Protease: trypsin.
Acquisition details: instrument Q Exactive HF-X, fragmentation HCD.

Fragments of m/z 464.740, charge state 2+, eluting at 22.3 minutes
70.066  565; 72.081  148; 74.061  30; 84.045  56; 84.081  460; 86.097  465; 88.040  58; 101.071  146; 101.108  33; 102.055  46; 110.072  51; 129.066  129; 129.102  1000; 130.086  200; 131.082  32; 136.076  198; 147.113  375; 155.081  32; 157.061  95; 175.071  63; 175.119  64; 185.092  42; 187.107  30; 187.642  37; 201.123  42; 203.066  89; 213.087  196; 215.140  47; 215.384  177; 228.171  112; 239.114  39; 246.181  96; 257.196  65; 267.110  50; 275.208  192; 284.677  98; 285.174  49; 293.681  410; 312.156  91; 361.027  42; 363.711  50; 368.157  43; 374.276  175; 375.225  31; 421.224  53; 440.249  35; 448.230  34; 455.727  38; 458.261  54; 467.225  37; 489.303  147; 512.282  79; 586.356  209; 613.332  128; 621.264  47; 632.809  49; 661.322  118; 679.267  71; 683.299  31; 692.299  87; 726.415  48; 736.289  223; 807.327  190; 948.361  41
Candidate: SDITHEVK
Confidence in the match: high, 99%
Monoisotopic mass: 927.4662 Da | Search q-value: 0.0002 | Order not fixed by the main ion series: none
Fragment ions: y1-H2O at 129.102; imm. L/I at 86.097; imm. K-NH3 at 84.081; y1 at 147.113; y1-NH3 at 130.086; imm. V at 72.081; y5 at 613.332; y2-H2O at 228.171; y2 at 246.181; b2 at 203.066; y4 at 512.282; a2 at 175.071; imm. D at 88.040; imm. E-H2O at 84.045; y7²⁺ at 421.224; imm. H at 110.072; y6²⁺ at 363.711; y6 at 726.415; imm. E at 102.055; int(THE) at 368.157; int(DITH) at 467.225; imm. K at 101.108; y3 at 375.225; b6 at 683.299; imm. T at 74.061